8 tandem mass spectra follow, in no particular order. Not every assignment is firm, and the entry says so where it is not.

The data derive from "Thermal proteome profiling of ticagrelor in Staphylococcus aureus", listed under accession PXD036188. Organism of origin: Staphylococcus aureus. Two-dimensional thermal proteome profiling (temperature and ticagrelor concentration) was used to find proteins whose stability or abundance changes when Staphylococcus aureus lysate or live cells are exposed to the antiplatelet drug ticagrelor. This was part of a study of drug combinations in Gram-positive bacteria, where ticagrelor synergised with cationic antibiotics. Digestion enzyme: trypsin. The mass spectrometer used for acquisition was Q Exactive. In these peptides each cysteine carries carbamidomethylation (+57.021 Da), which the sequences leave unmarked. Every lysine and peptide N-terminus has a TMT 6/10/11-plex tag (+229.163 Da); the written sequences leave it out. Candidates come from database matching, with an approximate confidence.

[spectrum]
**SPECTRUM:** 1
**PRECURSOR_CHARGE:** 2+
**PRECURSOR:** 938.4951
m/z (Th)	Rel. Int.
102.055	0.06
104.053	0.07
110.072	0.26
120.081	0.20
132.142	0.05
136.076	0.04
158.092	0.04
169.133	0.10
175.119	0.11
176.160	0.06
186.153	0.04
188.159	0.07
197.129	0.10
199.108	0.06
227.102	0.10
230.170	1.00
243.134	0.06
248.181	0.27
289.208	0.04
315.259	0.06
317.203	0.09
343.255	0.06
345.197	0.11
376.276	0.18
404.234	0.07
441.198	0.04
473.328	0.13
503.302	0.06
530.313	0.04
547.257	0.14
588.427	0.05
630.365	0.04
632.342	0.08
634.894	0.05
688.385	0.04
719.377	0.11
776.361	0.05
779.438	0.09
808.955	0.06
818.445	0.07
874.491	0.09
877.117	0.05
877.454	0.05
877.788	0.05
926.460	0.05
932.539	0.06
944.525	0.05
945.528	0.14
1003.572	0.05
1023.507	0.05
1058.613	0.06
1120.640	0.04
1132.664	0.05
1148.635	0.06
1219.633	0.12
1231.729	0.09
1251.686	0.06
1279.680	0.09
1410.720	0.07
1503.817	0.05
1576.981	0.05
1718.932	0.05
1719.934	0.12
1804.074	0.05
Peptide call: unknown
Measured neutral mass: 1874.976 Da

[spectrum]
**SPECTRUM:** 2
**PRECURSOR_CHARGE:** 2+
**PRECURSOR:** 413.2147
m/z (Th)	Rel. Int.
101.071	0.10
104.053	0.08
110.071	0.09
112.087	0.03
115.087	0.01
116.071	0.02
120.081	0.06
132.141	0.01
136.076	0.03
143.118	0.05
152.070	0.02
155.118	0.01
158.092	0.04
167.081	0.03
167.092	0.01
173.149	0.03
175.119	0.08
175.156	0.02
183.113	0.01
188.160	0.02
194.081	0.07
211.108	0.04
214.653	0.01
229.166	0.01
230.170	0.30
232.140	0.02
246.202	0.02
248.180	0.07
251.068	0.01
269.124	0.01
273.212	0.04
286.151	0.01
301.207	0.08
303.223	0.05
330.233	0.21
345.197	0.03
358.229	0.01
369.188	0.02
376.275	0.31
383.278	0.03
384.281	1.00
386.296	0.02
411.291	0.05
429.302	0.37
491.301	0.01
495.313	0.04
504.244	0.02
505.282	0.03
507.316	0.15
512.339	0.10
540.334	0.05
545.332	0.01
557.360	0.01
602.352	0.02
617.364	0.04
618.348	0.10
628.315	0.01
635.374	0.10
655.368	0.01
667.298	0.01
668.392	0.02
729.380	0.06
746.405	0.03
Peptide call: unidentified
Measured neutral mass: 824.415 Da

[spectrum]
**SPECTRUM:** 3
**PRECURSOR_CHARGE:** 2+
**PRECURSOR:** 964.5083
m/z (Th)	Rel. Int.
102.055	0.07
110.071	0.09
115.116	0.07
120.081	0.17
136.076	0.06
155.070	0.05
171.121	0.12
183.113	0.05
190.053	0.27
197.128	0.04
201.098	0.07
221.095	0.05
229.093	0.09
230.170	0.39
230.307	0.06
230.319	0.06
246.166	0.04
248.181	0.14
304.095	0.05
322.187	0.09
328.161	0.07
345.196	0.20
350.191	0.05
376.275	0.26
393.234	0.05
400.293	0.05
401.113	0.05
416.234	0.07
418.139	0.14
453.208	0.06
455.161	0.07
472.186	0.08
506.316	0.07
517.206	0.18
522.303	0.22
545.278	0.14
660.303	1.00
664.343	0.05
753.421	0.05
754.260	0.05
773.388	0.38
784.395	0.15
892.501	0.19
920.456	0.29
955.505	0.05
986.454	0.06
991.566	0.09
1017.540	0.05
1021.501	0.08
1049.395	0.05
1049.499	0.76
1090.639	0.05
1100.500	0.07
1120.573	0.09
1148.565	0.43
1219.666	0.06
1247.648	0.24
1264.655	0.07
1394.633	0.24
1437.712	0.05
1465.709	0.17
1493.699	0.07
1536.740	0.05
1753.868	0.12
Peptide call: none found
Measured neutral mass: 1927.002 Da

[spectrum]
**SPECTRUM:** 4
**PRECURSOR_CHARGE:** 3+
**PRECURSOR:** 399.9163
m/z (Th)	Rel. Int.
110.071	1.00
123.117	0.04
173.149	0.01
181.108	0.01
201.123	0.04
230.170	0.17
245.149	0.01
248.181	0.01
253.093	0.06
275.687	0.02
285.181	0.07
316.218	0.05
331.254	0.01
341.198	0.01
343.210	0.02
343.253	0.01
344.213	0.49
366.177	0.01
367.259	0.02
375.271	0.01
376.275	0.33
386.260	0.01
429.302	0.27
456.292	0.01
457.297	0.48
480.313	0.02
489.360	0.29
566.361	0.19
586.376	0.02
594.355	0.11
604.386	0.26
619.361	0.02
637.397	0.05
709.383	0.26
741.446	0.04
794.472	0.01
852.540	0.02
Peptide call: LGGHDIK - outside chance, 25%; else GHAVDLK - outside chance, 20%; else LGHGDIK - outside chance, 15%; else another sequence or form - uncertain, 40%
Measured neutral mass: 1196.727 Da
Fragment annotation for the first candidate: imm H (110.071) | tag ion (230.170) | internal-HD (253.093) | b1 (343.253) | internal-HDI (366.177) | y1 (376.275) | a3 (429.302) | b3 (457.297) | y2 (489.360) | a4 (566.361) | y3-H2O (586.376) | b4 (594.355) | y3 (604.386) | b5 (709.383) | y4 (741.446)

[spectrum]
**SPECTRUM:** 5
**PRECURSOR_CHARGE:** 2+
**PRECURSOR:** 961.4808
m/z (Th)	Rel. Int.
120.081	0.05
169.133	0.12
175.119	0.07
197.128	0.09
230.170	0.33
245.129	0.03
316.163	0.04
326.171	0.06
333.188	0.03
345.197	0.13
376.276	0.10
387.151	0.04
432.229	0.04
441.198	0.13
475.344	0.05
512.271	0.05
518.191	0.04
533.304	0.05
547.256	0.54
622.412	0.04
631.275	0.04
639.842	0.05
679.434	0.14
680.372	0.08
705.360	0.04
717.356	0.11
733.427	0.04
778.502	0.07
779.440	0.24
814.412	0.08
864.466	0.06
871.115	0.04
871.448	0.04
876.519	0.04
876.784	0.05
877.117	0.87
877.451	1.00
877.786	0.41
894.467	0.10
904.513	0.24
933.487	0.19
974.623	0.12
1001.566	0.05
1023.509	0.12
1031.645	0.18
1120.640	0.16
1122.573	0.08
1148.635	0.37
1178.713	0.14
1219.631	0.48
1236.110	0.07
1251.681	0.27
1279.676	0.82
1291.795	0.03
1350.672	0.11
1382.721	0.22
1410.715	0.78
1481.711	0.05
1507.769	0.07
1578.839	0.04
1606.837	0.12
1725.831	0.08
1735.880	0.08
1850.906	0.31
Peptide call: no peptide assigned
Measured neutral mass: 1920.947 Da

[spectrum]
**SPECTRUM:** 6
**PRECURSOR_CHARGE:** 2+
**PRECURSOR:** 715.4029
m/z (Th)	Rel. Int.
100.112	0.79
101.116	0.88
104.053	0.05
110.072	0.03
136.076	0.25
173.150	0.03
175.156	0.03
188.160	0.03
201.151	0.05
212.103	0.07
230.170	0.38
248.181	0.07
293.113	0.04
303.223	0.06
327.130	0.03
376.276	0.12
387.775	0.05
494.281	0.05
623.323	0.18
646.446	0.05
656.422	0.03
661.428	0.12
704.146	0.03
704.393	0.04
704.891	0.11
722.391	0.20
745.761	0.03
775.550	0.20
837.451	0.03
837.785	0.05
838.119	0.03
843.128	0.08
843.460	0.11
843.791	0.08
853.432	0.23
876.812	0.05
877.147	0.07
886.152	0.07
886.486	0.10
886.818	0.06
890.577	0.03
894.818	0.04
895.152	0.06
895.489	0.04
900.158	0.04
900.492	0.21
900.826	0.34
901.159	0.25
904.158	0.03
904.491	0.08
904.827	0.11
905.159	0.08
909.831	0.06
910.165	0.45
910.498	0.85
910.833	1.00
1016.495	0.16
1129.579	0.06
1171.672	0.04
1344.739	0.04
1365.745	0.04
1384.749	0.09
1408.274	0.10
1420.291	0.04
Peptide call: no peptide assigned
Measured neutral mass: 1428.791 Da

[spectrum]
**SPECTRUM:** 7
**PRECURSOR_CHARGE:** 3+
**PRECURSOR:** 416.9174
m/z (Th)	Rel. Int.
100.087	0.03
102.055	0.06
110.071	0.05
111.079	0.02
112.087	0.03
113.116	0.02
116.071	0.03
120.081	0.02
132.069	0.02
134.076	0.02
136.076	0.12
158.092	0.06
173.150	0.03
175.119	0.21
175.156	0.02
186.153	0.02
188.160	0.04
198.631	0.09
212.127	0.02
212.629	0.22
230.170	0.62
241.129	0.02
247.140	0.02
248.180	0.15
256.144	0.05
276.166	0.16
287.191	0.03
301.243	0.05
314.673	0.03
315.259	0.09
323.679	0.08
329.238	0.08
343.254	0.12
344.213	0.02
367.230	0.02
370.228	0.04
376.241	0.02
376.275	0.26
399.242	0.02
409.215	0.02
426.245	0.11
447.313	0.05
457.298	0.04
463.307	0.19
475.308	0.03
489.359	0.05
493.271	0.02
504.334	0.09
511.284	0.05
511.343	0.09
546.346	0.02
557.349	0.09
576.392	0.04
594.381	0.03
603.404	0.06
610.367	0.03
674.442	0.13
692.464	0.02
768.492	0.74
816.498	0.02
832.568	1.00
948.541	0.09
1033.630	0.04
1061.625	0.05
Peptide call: EMVGNLK - outside chance, 30%; else another sequence or form - favoured, 70%
Measured neutral mass: 1247.730 Da
Fragment annotation: imm E (102.055) | tag ion (230.170) | y1 (376.275) | y2 (489.359) | y3 (603.404)

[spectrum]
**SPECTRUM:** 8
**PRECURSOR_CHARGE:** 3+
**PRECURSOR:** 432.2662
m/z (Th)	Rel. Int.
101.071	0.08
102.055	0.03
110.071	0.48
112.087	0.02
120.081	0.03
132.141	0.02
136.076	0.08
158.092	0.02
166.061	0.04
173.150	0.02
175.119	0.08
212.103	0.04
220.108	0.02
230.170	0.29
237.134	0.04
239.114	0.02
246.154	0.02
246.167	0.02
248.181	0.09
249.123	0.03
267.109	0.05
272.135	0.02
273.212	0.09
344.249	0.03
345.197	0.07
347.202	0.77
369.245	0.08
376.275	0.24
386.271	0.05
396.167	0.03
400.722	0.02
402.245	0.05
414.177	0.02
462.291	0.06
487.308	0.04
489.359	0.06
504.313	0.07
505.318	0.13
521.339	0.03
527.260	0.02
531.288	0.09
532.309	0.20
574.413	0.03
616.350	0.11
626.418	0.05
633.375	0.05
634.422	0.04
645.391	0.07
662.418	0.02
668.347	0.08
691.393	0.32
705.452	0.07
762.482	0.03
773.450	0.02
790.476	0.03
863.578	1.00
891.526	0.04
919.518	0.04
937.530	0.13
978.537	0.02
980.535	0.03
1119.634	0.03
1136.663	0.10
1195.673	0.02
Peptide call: unassigned
Measured neutral mass: 1293.777 Da